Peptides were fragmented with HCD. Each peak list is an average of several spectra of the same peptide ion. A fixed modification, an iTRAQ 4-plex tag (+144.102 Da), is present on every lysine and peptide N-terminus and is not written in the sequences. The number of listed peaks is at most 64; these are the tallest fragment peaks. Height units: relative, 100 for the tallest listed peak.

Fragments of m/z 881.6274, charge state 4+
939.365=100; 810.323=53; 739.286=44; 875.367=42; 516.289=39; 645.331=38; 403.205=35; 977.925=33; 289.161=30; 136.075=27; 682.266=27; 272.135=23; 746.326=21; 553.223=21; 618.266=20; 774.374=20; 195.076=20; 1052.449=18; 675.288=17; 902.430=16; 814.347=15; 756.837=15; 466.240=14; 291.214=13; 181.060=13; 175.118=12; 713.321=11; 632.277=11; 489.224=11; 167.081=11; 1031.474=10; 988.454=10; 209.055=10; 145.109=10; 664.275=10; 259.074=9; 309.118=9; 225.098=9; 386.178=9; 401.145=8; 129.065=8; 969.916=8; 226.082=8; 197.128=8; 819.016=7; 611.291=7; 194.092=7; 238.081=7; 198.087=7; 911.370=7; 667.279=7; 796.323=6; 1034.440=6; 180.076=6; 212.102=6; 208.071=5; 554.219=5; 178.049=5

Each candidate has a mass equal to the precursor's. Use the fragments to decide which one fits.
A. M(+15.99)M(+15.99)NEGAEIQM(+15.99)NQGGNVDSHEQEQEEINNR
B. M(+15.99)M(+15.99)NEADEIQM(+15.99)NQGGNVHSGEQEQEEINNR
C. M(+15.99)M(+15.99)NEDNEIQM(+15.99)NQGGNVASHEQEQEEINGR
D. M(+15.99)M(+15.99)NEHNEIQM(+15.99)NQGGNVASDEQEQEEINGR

The answer is A, M(+15.99)M(+15.99)NEGAEIQM(+15.99)NQGGNVDSHEQEQEEINNR. How many b and y ions does each candidate match? 18 for A, 10 for B, 4 for C and 4 for D.

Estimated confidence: 0.99
Fragment assignments:
129.065  internal-GA
145.109  tag ion
175.118  y(1)
225.098  internal-SH
272.135  y(2)-NH3
289.161  y(2)
386.178  y(3)-NH3
403.205  y(3)
489.224  b(3)-CH4SO
516.289  y(4)
553.223  b(3)
554.219  b(3) isotope
618.266  b(4)-CH4SO
645.331  y(5)
675.288  b(5)-CH4SO
682.266  b(4)
713.321  y(11)++
739.286  b(5)
746.326  b(6)-CH4SO
756.837  y(12)++
774.374  y(6)
810.323  b(6)
814.347  y(13)++
875.367  b(7)-CH4SO
902.430  y(7)
911.370  a(7)
939.365  b(7)
977.925  y(17)++
988.454  b(8)-CH4SO
1031.474  y(8)
1034.440  b(8)-H2O
1052.449  b(8)